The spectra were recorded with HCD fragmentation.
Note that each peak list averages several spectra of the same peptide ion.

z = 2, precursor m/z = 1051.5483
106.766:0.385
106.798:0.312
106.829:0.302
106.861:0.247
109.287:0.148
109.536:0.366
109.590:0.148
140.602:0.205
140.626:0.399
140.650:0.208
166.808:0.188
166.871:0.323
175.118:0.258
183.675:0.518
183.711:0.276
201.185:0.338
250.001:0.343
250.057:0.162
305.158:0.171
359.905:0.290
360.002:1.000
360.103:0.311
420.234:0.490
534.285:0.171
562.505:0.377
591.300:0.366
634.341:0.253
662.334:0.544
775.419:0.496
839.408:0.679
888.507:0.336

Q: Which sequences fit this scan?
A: (+304.21)-DNGALLIFDEVMTGFR [very high]

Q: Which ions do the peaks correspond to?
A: 175.118 y1, 305.158 y2-NH3, 420.234 b1, 534.285 b2, 591.300 b3, 634.341 a4, 662.334 b4, 775.419 b5, 839.408 y7, 888.507 b6